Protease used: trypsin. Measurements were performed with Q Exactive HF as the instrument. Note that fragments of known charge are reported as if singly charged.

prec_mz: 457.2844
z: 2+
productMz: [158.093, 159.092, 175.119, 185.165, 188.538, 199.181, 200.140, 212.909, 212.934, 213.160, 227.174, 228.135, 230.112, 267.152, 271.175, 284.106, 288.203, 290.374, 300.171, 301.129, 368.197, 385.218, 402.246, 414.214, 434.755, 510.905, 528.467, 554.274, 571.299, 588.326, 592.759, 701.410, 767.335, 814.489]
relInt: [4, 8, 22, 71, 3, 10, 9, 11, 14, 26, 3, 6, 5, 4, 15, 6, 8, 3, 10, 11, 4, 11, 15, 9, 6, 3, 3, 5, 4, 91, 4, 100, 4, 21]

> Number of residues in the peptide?
The peptide has 7 residues.

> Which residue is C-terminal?
R, arginine.

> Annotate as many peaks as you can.
y1-NH3 at 158.093 | immonium W at 159.092 | y1 at 175.119 | a2 at 185.165 | LI-CO internal at 199.181 | NI-CO internal at 200.140 | b2 at 213.160 | LI internal at 227.174 | NI internal at 228.135 | y2-NH3 at 271.175 | y2 at 288.203 | IW internal at 300.171 | WN internal at 301.129 | y3-NH3 at 385.218 | y3 at 402.246 | IWN internal at 414.214 | y4-NH3 at 571.299 | y4 at 588.326 | y5 at 701.410 | y6 at 814.489

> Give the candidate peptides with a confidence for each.
#1 VLIWNIR, confident

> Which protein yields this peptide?
MORC family CW-type zinc finger protein 4 (MORC4, Q8TE76), residues 218 to 224.